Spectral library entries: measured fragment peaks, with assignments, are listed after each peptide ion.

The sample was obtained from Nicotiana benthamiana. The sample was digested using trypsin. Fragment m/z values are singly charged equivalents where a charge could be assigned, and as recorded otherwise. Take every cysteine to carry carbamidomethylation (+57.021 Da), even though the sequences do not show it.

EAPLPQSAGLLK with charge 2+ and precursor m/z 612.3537
<pre>
102.055 = 2 (a1)
110.071 = 2
120.081 = 10
129.102 = 5 (y1-H2O)
136.076 = 6
143.118 = 2 (internal GL-CO)
147.113 = 5 (y1)
155.081 = 3
169.097 = 2 (internal AP)
171.113 = 2 (internal GL)
173.092 = 6 (a2)
175.119 = 5
183.076 = 2 (b2-H2O)
183.149 = 21 (internal PL-CO)
187.107 = 3
199.181 = 2
201.087 = 5 (b2)
204.134 = 2
211.144 = 12 (internal PL)
215.102 = 6
226.118 = 3 (internal PQ)
228.134 = 2
233.165 = 3
246.127 = 12
261.160 = 3
274.122 = 6
280.130 = 11 (b3-H2O)
286.139 = 2
298.140 = 4 (b3)
355.069 = 3
357.068 = 2
370.724 = 2
421.190 = 4
438.234 = 4
558.359 = 3
572.278 = 4
575.330 = 2
588.371 = 5 (y6)
615.380 = 2
621.312 = 7
637.333 = 3
667.379 = 2
671.345 = 2
672.348 = 3
689.357 = 16
716.430 = 3 (y7)
740.439 = 3
779.432 = 3
785.432 = 4
791.419 = 4
796.459 = 2 (y8-NH3)
802.441 = 4
813.482 = 100 (y8)
850.468 = 4
926.568 = 3 (y9)
937.500 = 2
938.534 = 3
949.509 = 13
995.572 = 6
1008.521 = 4
1023.619 = 16 (y10)
1032.511 = 2
1123.563 = 4
1223.644 = 8
</pre>
Assignment confidence: 99%

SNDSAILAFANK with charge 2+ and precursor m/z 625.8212
<pre>
102.055 = 21
110.071 = 15
114.055 = 9
120.081 = 27 (imm(F))
129.102 = 50 (y1-H2O)
130.086 = 14 (y1-NH3)
136.076 = 32
141.102 = 11
147.113 = 40 (y1)
159.091 = 9
169.133 = 10
173.128 = 9
175.119 = 23
181.061 = 10
196.144 = 13
197.128 = 17
199.181 = 8
200.139 = 8
201.123 = 15
202.082 = 19 (b2)
214.155 = 16
217.082 = 26
226.118 = 9
233.131 = 14
243.096 = 15
245.077 = 29
248.160 = 32
249.160 = 13
261.156 = 13 (y2)
314.134 = 12
317.109 = 10 (b3)
332.194 = 9 (y3)
372.224 = 13
374.101 = 12
390.922 = 9
392.112 = 50
399.224 = 11
404.251 = 30
475.259 = 18
479.261 = 15 (y4)
517.334 = 27
550.299 = 16 (y5)
588.347 = 17
630.419 = 20
663.382 = 30 (y6)
735.407 = 19
745.446 = 82
776.465 = 18 (y7)
847.504 = 14 (y8)
849.461 = 17
858.531 = 56
875.448 = 13
934.532 = 13 (y9)
936.489 = 23
941.566 = 33
953.555 = 12
973.481 = 9
1005.565 = 26
1049.565 = 15 (y10)
1136.633 = 9
1185.636 = 34
1299.684 = 100
1533.787 = 14
1568.851 = 8
</pre>
Assignment confidence: 99%